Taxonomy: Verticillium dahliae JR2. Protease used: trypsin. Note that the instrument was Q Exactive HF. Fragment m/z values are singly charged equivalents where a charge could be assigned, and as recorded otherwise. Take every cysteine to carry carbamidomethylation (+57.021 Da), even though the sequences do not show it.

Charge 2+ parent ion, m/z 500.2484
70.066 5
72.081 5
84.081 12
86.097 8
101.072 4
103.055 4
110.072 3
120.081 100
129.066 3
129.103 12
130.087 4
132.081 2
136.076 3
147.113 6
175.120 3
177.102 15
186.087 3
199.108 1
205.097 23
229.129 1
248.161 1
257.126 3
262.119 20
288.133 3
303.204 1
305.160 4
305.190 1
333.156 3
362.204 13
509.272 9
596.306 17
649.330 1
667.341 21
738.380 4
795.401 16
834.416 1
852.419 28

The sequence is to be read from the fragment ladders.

The 2+ precursor ion, m/z 500.2484, has neutral mass 998.482 Da.

y series | from C-terminus | start H2O + H+ (19.018):
y1 147.113: +128.095 = K
y2 248.161: +101.048 = T
y(n) 362.204: +114.043 = possibly N, or G + G
y(n) 509.272: +147.068 = F
y(n) 596.306: +87.034 = S
y(n) 667.341: +71.035 = A
y(n) 738.380: +71.039 = A
y(n) 795.401: +57.021 = G
y(n) 852.419: +57.018 = G
Final y -> MH+: 147.07 = F

Start at 1.007 (a proton) and follow the b series from the N-terminus:
b2 205.097: +204.090 = a gap that may be F + G (this step gives no order)
b3 262.119: +57.022 = G
b4 333.156: +71.037 = A

Result: FGGAASF<gap 114.043>TK, incomplete where a mass is shown.

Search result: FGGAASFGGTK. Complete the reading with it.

114.043 = GG (calculated 114.043)
Peptide mass: 998.482 Da (calculated).

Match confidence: 0.99
Identified fragments:
84.081: imm. K-NH3
101.072: GA-CO internal
120.081: imm. F
129.066: GA internal
129.103: y1-H2O
130.087: y1-NH3
147.113: y1
177.102: a2
186.087: GGA internal
205.097: b2
248.161: y2
257.126: GGAA internal
262.119: b3
305.160: a4
333.156: b4
362.204: y4
509.272: y5
596.306: y6
649.330: y7-H2O
667.341: y7
738.380: y8
795.401: y9
834.416: y10-H2O
852.419: y10